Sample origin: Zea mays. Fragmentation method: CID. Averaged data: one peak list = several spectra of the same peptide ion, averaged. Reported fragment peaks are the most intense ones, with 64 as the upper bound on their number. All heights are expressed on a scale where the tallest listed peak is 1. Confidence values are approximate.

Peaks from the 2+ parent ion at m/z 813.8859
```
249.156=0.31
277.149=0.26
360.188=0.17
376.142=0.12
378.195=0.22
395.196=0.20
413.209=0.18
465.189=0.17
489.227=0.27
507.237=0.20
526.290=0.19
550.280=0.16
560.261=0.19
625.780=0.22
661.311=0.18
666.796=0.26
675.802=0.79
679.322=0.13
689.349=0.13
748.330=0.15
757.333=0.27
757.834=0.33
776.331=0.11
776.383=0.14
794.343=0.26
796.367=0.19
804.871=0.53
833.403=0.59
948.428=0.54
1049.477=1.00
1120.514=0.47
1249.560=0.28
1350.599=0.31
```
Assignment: LYTEATDGSYIEHK
Estimated confidence: 0.99
Mods: none
Formula: C72H107N17O26
Calculated mass: 1625.7573 Da
Bond coverage: 11 of 13
Peak identities: a(2) 249.16, b(2) 277.15, b(3)-H2O 360.19, b(3) 378.20, y(3)-H2O 395.20, y(3) 413.21, YTEA internal 465.19, b(4)-H2O 489.23, b(4) 507.24, y(4) 526.29, b(5)-H2O 560.26, b(6)-H2O 661.31, y(12)-H2O 2+ 666.80, y(12) 2+ 675.80, b(6) 679.32, y(5) 689.35, y(13)-H2O 2+ 748.33, y(13) 2+ 757.33, y(13) 2+ iso1 757.83, b(7)-H2O 776.33, y(6) 776.38, b(7) 794.34, prec-H2O 2+ 804.87, y(7) 833.40, y(8) 948.43, y(9) 1049.48, y(10) 1120.51, y(11) 1249.56, y(12) 1350.60